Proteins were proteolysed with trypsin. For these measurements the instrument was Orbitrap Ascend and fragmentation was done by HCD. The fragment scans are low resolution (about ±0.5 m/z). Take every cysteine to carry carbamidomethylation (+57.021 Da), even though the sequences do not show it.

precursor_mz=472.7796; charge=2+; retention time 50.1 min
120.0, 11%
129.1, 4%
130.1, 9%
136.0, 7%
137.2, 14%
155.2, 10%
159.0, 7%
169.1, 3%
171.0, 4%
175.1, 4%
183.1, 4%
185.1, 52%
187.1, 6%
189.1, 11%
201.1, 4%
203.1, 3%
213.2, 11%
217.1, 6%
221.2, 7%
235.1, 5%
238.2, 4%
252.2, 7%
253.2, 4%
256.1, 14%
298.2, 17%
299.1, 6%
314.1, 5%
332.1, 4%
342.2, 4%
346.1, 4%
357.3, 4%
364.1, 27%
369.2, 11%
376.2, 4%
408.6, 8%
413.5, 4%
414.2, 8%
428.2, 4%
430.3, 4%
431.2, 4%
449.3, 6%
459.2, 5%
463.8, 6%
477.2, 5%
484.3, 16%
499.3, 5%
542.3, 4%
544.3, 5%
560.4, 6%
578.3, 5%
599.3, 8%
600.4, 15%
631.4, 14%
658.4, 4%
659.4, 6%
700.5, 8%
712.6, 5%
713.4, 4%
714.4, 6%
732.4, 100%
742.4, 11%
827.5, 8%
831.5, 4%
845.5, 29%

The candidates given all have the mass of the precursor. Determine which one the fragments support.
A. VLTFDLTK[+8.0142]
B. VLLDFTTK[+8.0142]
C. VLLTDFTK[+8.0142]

A fits best. Matched b and y ion counts: 9 for A, 7 for B and 6 for C.

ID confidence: near certain
Ion assignments: 120.0 [imm F] | 137.2 [y1-H2O] | 155.2 [y1] | 185.1 [a2] | 213.2 [b2] | 238.2 [y2-H2O] | 256.1 [y2] | 369.2 [y3] | 484.3 [y4] | 631.4 [y5] | 714.4 [y6-H2O] | 732.4 [y6] | 827.5 [y7-H2O] | 845.5 [y7]